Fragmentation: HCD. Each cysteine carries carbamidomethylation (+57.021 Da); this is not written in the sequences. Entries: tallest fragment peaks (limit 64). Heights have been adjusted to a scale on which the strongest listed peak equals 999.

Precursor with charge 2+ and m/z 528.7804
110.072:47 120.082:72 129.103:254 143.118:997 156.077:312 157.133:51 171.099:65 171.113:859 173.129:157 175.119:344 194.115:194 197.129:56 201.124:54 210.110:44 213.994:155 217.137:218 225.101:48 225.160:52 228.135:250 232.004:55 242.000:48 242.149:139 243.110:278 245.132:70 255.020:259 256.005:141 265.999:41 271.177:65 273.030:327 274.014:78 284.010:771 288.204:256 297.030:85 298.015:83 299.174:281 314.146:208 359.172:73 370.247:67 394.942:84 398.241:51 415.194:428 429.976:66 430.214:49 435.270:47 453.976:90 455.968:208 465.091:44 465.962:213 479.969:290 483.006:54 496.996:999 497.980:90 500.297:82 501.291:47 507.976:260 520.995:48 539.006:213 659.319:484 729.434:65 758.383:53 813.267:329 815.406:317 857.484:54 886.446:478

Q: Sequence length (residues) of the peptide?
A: A total of 11 residues.

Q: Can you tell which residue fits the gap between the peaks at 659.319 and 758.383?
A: The separation is 99.064, consistent with valine (V) at residue mass 99.068.

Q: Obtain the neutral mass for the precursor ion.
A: The value is 1055.546 Da, the product of (m/z − 1.00728) and 2.

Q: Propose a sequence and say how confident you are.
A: AVAGVMITASH (almost certain)

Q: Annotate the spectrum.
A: {"a2": 143.118, "b2": 171.113, "y6": 659.319, "y9": 886.446, "y4": 415.194, "y8": 815.406, "y1": 156.077, "b4": 299.174, "y2": 243.110, "internal VAG": 228.135, "y3": 314.146, "b3": 242.149, "a5": 370.247, "a4": 271.177, "y7": 758.383, "b5": 398.241, "y2-H2O": 225.101, "imm(H)": 110.072}

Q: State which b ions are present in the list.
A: b2, b3, b4 and b5.

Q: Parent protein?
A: Glucose 1,6-bisphosphate synthase (PGM2L1, Q6PCE3), residues 166 to 176.

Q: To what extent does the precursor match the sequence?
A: The calculated m/z is 528.7790, so the error is +2.7 ppm.

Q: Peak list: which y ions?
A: y1, y2, y3, y4, y6, y7, y8 and y9.